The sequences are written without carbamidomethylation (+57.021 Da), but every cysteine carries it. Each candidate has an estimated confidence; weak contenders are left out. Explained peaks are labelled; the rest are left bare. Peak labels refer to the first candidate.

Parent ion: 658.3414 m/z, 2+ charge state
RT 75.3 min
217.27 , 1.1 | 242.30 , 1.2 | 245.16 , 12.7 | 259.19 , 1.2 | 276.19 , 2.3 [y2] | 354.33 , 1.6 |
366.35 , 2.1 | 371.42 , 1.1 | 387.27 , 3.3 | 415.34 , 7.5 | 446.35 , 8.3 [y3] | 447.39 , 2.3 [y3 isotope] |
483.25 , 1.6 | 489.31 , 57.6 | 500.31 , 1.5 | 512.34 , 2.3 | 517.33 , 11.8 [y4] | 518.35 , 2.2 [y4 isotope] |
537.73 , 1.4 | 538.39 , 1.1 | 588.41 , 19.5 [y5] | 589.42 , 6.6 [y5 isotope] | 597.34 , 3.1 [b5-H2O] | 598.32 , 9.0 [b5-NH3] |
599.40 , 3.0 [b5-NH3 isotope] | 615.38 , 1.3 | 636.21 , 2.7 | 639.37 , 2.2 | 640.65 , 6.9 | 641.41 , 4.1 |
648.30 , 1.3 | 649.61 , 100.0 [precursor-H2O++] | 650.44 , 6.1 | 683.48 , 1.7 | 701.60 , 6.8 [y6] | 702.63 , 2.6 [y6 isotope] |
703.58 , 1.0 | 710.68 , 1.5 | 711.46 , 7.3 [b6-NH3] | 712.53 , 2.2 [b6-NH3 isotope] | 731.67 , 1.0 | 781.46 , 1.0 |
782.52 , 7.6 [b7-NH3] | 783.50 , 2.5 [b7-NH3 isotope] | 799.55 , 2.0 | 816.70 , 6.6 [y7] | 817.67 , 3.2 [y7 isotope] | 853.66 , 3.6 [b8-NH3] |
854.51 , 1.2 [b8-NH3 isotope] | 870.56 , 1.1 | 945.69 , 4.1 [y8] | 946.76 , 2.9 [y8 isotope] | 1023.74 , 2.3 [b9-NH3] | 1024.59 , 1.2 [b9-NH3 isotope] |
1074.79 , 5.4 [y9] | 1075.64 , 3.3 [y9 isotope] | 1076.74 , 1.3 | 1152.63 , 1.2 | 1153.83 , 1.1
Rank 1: QLEEDIAAK[+42.0106]EK (strong)
Monoisotopic mass: 1314.6667 Da | Precursor mass error: +1.2 ppm | Bonds covered: 8 of 10 | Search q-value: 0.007 | Protein match: Isoform 6 of Tropomyosin alpha-1 chain (TPM1, P09493-6) | Protein positions: 38-48 | Neutral mass: 1314.668 Da

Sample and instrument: Biological source: Homo sapiens. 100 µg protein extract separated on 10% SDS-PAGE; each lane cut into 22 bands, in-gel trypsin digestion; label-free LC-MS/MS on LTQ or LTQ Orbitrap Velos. Proteins were cut into peptides with trypsin. Acquired with CID fragmentation. Fragment tolerance: 0.5 m/z.